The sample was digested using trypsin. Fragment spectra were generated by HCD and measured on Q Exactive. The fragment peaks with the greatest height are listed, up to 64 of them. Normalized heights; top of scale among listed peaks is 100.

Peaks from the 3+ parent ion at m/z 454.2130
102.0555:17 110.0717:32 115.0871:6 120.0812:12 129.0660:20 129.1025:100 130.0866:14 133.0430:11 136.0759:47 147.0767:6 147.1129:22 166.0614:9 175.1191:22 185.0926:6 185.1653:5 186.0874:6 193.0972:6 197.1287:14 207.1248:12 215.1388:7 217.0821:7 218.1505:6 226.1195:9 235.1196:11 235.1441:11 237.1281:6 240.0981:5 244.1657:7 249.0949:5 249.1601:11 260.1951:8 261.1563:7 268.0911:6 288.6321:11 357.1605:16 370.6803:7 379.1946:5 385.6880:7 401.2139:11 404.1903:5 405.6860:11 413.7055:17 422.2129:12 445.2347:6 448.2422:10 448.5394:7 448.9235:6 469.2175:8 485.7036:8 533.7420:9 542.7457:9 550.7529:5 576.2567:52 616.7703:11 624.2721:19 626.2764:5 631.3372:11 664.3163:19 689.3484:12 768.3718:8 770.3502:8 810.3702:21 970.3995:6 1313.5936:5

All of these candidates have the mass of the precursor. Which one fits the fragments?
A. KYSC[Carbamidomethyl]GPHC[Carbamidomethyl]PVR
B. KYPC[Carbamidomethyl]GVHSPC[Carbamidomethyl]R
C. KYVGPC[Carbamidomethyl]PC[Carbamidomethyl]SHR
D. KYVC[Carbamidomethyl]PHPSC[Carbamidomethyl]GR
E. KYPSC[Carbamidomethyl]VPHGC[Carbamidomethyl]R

KYVC[Carbamidomethyl]PHPSC[Carbamidomethyl]GR, candidate D. A count of matched b and y ions gives 3 for A, 2 for B, 4 for C, 9 for D and 3 for E.

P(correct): 0.99
Fragment ions: 175.1191 (y1), 576.2567 (y5), 288.6321 (y5^2), 357.1605 (y6^2), 810.3702 (y7), 405.6860 (y7^2), 970.3995 (y8), 485.7036 (y8^2), 616.7703 (y10^2), 448.5394 (prec-NH3^3), 110.0717 (immonium H), 133.0430 (immonium C(cam)), 136.0759 (immonium Y)